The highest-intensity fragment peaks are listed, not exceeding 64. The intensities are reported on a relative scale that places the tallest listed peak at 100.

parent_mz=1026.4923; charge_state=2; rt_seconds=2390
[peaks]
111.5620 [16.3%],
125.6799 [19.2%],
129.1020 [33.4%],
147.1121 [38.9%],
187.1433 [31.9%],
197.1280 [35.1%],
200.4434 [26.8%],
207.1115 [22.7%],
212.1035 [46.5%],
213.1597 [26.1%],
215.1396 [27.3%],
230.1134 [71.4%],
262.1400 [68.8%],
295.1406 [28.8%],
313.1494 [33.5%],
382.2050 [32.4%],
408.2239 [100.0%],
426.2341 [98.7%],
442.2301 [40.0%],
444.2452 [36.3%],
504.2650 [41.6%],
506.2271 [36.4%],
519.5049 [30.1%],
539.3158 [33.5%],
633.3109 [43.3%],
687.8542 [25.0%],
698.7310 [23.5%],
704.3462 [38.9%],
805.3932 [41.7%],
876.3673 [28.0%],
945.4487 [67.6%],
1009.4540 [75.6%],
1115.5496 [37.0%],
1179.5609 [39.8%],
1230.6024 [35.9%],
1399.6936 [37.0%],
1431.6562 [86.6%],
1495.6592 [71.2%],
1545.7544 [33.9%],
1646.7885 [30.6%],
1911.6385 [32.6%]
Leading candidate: AGTLTISDNGIGM[+15.9949]TAEEIDK, probability 0.99
Modifications: oxidation on M13 | Formula: C84H142N22O35S | Theoretical neutral mass: 2050.9729 Da | Error: -1.4 ppm | Share of listed intensity explained: 60% | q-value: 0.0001 | Precursor neutral mass: 2050.970 Da | Residues the ladder does not order: A1-T3, L4-T5, S7-N9, G10-I11, G12-M13, E17-I18
Peak annotations:
129.1020 y1-H2O
147.1121 y1
187.1433 TL-CO internal
197.1280 TL-H2O internal
212.1035 b3-H2O
215.1396 TL internal
230.1134 b3
262.1400 y2
426.2341 b5-H2O
444.2452 b5
504.2650 y4
539.3158 b6-H2O
633.3109 y5
704.3462 y6
805.3932 y7
945.4487 y9-CH4SO
1009.4540 y9
1179.5609 y11
1431.6562 y14-CH4SO
1495.6592 y14

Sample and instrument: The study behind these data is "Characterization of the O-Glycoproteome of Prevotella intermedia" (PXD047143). The sample derives from Prevotella intermedia ATCC 25611 = DSM 20706. Recorded for this sample: strain: ATCC 25611. Digested with trypsin. Data acquired on Orbitrap Fusion Lumos.